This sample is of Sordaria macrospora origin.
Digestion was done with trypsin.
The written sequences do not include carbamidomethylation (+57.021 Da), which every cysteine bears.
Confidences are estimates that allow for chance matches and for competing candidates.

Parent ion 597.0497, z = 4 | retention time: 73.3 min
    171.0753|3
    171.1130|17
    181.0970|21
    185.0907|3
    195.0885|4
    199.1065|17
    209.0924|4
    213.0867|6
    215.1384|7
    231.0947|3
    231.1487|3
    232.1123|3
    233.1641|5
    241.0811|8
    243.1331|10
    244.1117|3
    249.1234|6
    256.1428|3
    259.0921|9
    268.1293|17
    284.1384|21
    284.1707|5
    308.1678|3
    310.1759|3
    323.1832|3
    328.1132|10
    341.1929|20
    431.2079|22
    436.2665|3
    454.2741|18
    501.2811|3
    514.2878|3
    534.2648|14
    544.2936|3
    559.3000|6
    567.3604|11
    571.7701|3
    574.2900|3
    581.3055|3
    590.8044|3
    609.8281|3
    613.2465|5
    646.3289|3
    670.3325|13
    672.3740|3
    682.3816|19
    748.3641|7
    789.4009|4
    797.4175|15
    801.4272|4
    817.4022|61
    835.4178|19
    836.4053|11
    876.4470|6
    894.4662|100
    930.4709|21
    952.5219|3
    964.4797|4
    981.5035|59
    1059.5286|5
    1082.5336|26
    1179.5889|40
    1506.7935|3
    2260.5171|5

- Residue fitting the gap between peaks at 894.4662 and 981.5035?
  Gap of 87.0373 observed, consistent with residue mass 87.0320 for serine (S).

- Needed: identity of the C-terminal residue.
  K, that is, lysine.

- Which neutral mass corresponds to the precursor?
  Result 2384.170 Da; calc: (m/z − 1.00728) × 4.

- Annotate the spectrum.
  y_2 +HK 284.1707
y_3 +G 341.1929
y_4 +L 454.2741
y_5 +I 567.3604
y_6 +D 682.3816
y_7 +D 797.4175
y_8 +P 894.4662
y_9 +S 981.5035
y_10 +T 1082.5336
y_11 +P 1179.5889
b_6 835.4178
y_3-H2O 323.1832
y_4-H2O 436.2665
y_8-H2O 876.4470
y_9-NH3 964.4797
y_11-H2O²⁺ 581.3055
b_5-H2O 670.3325
b_6-H2O 817.4022
b_7-H2O 930.4709
b_8-H2O 1059.5286
a_2 249.1234
LG internal 171.1130
PT-H2O internal 181.0970
SP internal 185.0907
GH internal 195.0885
PT internal 199.1065
PD internal 213.0867
IE-CO internal 215.1384
EE-H2O internal 241.0811
IE internal 243.1331
PW-CO internal 256.1428
EE internal 259.0921
PW internal 284.1384
PDD internal 328.1132
PWF internal 431.2079
PWFI internal 544.2936
FKPW internal 559.3000
PTSPDD internal 613.2465

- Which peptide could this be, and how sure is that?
  EFKPWFIEEPTSPDDILGHK
Certainty: 99%

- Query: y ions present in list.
  y2, y3, y4, y5, y6, y7, y8, y9, y10 and y11.